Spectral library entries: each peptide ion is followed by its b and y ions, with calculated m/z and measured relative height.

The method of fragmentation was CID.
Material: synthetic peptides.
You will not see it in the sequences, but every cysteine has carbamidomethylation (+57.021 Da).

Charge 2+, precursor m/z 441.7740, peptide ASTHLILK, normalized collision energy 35
147.113 [21%] y(1), 159.076 [7%] b(2), 199.095 [3%] b(4)^2, 255.637 [1%] b(5)^2, 260.124 [24%] b(3), 260.197 [24%] y(2), 312.179 [20%] b(6)^2, 312.216 [20%] y(5)^2
362.739 [100%] y(6)^2, 373.281 [19%] y(3), 397.183 [17%] b(4), 406.255 [71%] y(7)^2, 486.365 [23%] y(4), 510.267 [17%] b(5), 623.351 [68%] b(6), 623.424 [68%] y(5)
724.472 [34%] y(6), 736.435 [43%] b(7), 811.504 [5%] y(7)

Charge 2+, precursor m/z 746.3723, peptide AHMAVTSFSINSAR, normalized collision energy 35
209.103 [2%] b(2), 246.156 [5%] y(2), 333.188 [3%] y(3), 340.144 [29%] b(3), 349.668 [1%] b(7)^2, 411.181 [19%] b(4), 423.202 [1%] b(8)^2, 441.227 [2%] y(8)^2
447.231 [12%] y(4), 510.249 [47%] b(5), 523.260 [1%] b(10)^2, 541.285 [1%] y(10)^2, 560.315 [13%] y(5), 580.282 [1%] b(11)^2, 611.297 [17%] b(6), 642.324 [2%] y(12)^2
647.347 [32%] y(6), 659.316 [1%] b(13)^2, 698.329 [11%] b(7), 710.854 [14%] y(13)^2, 794.416 [30%] y(7), 845.397 [15%] b(8), 881.448 [40%] y(8), 932.429 [8%] b(9)
982.495 [100%] y(9), 1045.514 [6%] b(10), 1081.564 [40%] y(10), 1152.601 [48%] y(11), 1159.556 [5%] b(11), 1246.589 [7%] b(12), 1283.641 [59%] y(12), 1317.626 [4%] b(13)

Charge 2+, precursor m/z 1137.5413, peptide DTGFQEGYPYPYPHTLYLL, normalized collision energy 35
408.249 [1%] y(3), 421.172 [1%] b(4), 521.333 [1%] y(4), 549.230 [2%] b(5), 622.381 [1%] y(5), 640.340 [1%] y(10)^2, 678.273 [4%] b(6), 688.866 [1%] y(11)^2
735.294 [4%] b(7), 759.440 [1%] y(6), 770.398 [1%] y(12)^2, 856.493 [23%] y(7), 863.430 [5%] y(14)^2, 877.378 [1%] b(15)^2, 898.358 [34%] b(8), 927.459 [6%] y(15)^2
995.411 [1%] b(9), 1019.556 [2%] y(8), 1071.994 [47%] b(18)^2, 1080.028 [3%] y(18)^2, 1116.609 [42%] y(9), 1158.474 [9%] b(10), 1255.527 [1%] b(11), 1279.672 [4%] y(10)
1376.725 [100%] y(11), 1418.590 [14%] b(12), 1515.643 [1%] b(13), 1539.788 [7%] y(12), 1596.810 [13%] y(13), 1652.702 [1%] b(14), 1725.852 [6%] y(14), 1753.749 [1%] b(15)
1853.911 [1%] y(15), 1866.833 [3%] b(16)

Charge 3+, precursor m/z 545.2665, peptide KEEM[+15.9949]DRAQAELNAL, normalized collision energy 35
194.097 [1%] b(3)^2, 203.139 [2%] y(2), 258.145 [1%] b(2), 317.182 [1%] y(3), 325.129 [1%] b(5)^2, 387.187 [1%] b(3), 403.179 [1%] b(6)^2, 430.266 [1%] y(4)
438.698 [1%] b(7)^2, 493.275 [1%] y(9)^2, 534.223 [7%] b(4), 538.245 [1%] b(9)^2, 550.788 [1%] y(10)^2, 559.309 [1%] y(5), 602.767 [10%] b(10)^2, 630.346 [1%] y(6)
649.250 [1%] b(5), 659.309 [5%] b(11)^2, 716.330 [32%] b(12)^2, 751.849 [100%] b(13)^2, 753.349 [31%] y(13)^2, 758.404 [1%] y(7), 805.351 [1%] b(6), 829.441 [1%] y(8)
876.388 [1%] b(7), 985.543 [1%] y(9), 1004.447 [1%] b(8), 1075.484 [1%] b(9), 1376.647 [1%] y(12)

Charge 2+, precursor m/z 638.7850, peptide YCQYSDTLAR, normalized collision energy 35
246.156 [5%] y(2), 288.161 [1%] y(5)^2, 324.101 [41%] b(2), 359.240 [4%] y(3), 413.209 [1%] y(7)^2, 452.160 [19%] b(3), 460.288 [13%] y(4), 477.238 [2%] y(8)^2
557.253 [21%] y(9)^2, 575.315 [13%] y(5), 615.223 [19%] b(4), 662.347 [43%] y(6), 702.255 [3%] b(5), 817.282 [7%] b(6), 825.410 [62%] y(7), 918.330 [2%] b(7)
953.469 [100%] y(8), 1031.414 [4%] b(8), 1102.451 [4%] b(9), 1113.499 [1%] y(9)

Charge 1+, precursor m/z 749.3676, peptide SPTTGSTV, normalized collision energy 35
219.134 [1%] y(2), 286.140 [7%] b(3), 306.166 [5%] y(3), 363.187 [3%] y(4), 387.187 [30%] b(4), 444.209 [60%] b(5), 464.235 [84%] y(5), 531.241 [81%] b(6)
565.283 [48%] y(6), 632.289 [100%] b(7), 662.336 [16%] y(7)